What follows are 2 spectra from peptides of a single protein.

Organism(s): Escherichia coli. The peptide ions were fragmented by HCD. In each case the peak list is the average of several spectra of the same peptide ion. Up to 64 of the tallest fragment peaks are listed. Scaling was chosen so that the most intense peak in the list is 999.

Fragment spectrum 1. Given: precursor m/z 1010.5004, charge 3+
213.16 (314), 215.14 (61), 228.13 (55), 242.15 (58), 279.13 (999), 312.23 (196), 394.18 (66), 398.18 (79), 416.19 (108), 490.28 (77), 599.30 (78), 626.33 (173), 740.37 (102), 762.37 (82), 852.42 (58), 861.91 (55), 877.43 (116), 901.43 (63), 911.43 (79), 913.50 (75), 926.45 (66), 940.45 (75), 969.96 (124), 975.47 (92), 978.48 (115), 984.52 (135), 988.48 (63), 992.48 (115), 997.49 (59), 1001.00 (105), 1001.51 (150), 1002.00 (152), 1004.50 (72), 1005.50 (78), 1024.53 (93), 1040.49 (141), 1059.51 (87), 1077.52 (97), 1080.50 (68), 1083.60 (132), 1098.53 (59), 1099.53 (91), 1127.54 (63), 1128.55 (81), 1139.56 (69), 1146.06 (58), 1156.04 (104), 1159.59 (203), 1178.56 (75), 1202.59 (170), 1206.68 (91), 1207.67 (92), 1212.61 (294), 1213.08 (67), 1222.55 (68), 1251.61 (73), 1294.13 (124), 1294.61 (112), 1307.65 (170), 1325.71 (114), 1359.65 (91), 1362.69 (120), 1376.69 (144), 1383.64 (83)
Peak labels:
| m/z | ion |
|---|---|
| 279.13 | y2 |
| 416.19 | y3 |
| 626.33 | y5 |
| 740.37 | y6 |
| 877.43 | y7 |
| 1040.49 | y8 |
| 1139.56 | y9 |
| 1383.64 | y11 |
| 1127.54 | y19²⁺ |
| 1156.04 | y20²⁺ |
| 1294.13 | y22²⁺ |
| 1359.65 | y23²⁺ |
| 213.16 | b2 |
| 312.23 | b3 |
| 913.50 | b8 |
| 984.52 | b9 |
| 1083.60 | b10 |
| 1325.71 | b12 |
| 1202.59 | b21²⁺ |
| 1307.65 | b23²⁺ |
| 398.18 | y3-H2O |
| 1004.50 | precursor-H2O³⁺ |
| 394.18 | internal VMY |
| 1294.61 | y22²⁺ 13C |
Proposed sequence: VLVMYLGHAVELGTYDEVYHNPLHPY [0.99]

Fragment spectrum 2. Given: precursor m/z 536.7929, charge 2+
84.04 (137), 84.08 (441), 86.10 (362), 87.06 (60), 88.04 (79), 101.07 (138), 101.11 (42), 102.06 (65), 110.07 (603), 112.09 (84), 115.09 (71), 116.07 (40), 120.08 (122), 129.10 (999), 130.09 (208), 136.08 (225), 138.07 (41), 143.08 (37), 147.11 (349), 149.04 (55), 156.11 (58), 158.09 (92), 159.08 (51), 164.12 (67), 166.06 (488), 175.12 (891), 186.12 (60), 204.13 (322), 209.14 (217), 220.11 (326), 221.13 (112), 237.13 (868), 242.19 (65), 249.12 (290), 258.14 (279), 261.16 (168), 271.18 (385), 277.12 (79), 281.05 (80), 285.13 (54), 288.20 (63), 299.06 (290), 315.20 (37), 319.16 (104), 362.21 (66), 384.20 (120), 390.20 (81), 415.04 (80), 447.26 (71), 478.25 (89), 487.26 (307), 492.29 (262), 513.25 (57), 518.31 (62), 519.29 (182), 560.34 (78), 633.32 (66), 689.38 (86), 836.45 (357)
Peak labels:
| m/z | ion |
|---|---|
| 147.11 | y1 |
| 204.13 | y2 |
| 319.16 | y3 |
| 447.26 | y4 |
| 560.34 | y5 |
| 689.38 | y6 |
| 836.45 | y7 |
| 487.26 | y8²⁺ |
| 237.13 | b2 |
| 384.20 | b3 |
| 513.25 | b4 |
| 129.10 | y1-H2O |
| 130.09 | y1-NH3 |
| 186.12 | y2-H2O |
| 478.25 | y8-H2O²⁺ |
| 209.14 | a2 |
| 390.20 | internal FEI |
| 84.04 | imm E-H2O |
| 84.08 | imm K-NH3 |
| 86.10 | imm L/I |
| 88.04 | imm D |
| 101.11 | imm K |
| 102.06 | imm E |
| 110.07 | imm H |
| 120.08 | imm F |
Proposed sequence: VHFEIKDGK [0.99]

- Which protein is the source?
  Oligopeptide transport ATP-binding protein OppF (oppF, P77737).

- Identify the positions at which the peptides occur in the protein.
  VHFEIKDGK (19-27), VLVMYLGHAVELGTYDEVYHNPLHPY (235-260).

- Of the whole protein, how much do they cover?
  Together they cover 35 out of 334 residues (10%).